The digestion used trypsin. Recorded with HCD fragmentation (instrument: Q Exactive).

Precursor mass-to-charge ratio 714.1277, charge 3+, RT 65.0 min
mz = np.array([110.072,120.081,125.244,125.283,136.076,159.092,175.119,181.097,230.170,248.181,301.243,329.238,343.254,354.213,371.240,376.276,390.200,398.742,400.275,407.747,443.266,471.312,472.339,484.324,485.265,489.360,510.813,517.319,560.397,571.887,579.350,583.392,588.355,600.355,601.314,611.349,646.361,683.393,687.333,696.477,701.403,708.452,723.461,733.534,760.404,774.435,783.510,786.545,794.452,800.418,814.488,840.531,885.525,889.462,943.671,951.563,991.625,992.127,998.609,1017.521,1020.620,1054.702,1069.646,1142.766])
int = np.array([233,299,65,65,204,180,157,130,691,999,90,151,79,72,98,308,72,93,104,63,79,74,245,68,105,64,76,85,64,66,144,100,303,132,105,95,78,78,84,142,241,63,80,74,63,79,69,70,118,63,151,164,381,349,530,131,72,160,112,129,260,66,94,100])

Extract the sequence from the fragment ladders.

The precursor has m/z 714.1277 and charge 3+, which gives a neutral mass of 2139.361 Da.

y ions: C-terminus first, starting mass water plus a proton (19.018):
y1 376.276: +357.258 = K(+229.16)
y2 733.534: +357.258 = K(+229.16)
y4 943.671: +210.137 = a mass that would fit L/I + P
y6 1142.766: +199.095 = a mass that would fit A + Q
From the last y ion up to MH+: 997.60 = an unresolved gap

From a start of one proton (1.007), the b ions read from the N-terminal end:
b1 329.238: +328.231 = V with the terminal +229.16
b2 400.275: +71.037 = A
b3 471.312: +71.037 = A
b4 600.355: +129.043 = E
b5 701.403: +101.048 = T
b6 814.488: +113.085 = L/I
b7 885.525: +71.037 = A
b8 998.609: +113.084 = L/I
b9 1069.646: +71.037 = A

Across the two ladders, b 1069.646 to the complement of y 943.671: 128.06 = Q

Putting the steps together: [+229.1629]-VAAETLALAQ[210.137 Da]K[+229.1629]K[+229.1629]. This is not a full sequence. I and L are not distinguished.

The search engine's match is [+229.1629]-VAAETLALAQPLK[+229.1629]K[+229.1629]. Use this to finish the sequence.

- PL: calculated 210.137, observed 210.137
Its calculated mass is 2139.360 Da, and the precursor gives 2139.361.

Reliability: 0.99
Explained peaks: 230.170 = cleaved tag | 301.243 = a1 | 329.238 = b1 | 376.276 = y1 | 400.275 = b2 | 471.312 = b3 | 472.339 = y4 2+ | 571.887 = y6 2+ | 600.355 = b4 | 683.393 = b5-H2O | 701.403 = b5 | 708.452 = prec-NH3 3+ | 733.534 = y2 | 814.488 = b6 | 885.525 = b7 | 943.671 = y4 | 998.609 = b8 | 1054.702 = y5-NH3 | 1069.646 = b9 | 1142.766 = y6